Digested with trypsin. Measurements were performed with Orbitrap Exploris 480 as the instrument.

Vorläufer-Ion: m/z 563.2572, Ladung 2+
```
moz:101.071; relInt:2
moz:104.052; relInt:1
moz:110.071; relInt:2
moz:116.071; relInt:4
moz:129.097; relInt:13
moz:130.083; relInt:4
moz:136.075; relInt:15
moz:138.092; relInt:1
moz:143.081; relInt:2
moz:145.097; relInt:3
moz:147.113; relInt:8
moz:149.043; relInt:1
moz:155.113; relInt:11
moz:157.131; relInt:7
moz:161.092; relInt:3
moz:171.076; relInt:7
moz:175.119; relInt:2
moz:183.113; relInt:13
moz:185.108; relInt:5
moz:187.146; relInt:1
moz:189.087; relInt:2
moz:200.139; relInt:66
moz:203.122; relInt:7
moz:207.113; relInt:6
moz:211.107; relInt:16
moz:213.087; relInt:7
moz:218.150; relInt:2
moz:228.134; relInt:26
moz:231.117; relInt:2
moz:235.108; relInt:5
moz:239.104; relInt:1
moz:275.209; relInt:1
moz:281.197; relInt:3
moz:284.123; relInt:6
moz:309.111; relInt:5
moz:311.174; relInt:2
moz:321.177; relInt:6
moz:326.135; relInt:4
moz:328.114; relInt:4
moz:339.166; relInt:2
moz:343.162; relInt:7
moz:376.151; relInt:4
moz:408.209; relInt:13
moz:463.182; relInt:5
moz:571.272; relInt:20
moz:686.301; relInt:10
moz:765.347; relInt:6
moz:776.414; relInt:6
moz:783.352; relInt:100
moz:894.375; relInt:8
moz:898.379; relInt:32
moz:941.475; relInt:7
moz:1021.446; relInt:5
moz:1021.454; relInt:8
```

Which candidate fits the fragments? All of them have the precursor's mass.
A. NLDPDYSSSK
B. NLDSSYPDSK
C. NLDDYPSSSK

Answer: A (NLDPDYSSSK). Ion matches (b and y): 9 for A, 5 for B and 7 for C.

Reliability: 99%
Fragment assignments:
147.11: y1
321.18: y3
408.21: y4
571.27: y5
686.30: y6
783.35: y7
898.38: y8
228.13: b2
343.16: b3
765.35: y7-18
211.11: b2-17
326.14: b3-17
200.14: a2
213.09: int(DP)
328.11: int(DPD)
376.15: int(PDY)
463.18: int(PDYS)
136.08: imm Y